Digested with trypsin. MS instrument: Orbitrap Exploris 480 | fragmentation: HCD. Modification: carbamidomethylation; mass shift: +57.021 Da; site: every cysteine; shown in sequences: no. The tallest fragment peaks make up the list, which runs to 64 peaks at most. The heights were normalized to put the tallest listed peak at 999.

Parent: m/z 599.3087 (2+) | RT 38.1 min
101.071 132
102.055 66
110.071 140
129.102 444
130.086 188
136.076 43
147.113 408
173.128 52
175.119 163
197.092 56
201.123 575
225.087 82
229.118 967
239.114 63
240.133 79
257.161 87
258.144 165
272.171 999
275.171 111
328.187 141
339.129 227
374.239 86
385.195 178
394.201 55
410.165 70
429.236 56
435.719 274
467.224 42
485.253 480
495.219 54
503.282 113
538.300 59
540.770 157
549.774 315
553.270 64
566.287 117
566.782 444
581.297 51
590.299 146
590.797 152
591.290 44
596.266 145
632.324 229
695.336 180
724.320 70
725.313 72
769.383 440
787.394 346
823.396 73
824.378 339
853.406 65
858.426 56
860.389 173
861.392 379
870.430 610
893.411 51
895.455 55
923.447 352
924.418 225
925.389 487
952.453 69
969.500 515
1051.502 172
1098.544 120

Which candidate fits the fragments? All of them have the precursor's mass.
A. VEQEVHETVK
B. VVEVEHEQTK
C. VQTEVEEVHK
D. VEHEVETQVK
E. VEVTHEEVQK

E fits best. b and y ion matches: 8 for A, 7 for B, 4 for C, 11 for D and 21 for E.

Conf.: high, 99%
Peak identities: 147.113 [y1 +K], 275.171 [y2 +Q], 374.239 [y3 +V], 503.282 [y4 +E], 632.324 [y5 +E], 769.383 [y6 +H], 385.195 [y6++], 870.430 [y7 +T], 435.719 [y7++], 969.500 [y8 +V], 485.253 [y8++], 1098.544 [y9 +E], 549.774 [y9++], 229.118 [b2 +VE], 328.187 [b3 +V], 429.236 [b4 +T], 566.287 [b5 +H], 695.336 [b6 +E], 824.378 [b7 +E], 923.447 [b8 +V], 1051.502 [b9 +Q], 129.102 [y1-H2O], 130.086 [y1-NH3], 257.161 [y2-H2O], 258.144 [y2-NH3], 853.406 [y7-NH3], 540.770 [y9-H2O++], 201.123 [a2], 538.300 [a5], 895.455 [a8], 590.299 [precursor-H2O++], 590.797 [precursor-NH3++], 239.114 [int TH], 467.224 [int EVTH], 495.219 [int HEEV], 101.071 [immonium Q], 102.055 [immonium E], 110.071 [immonium H]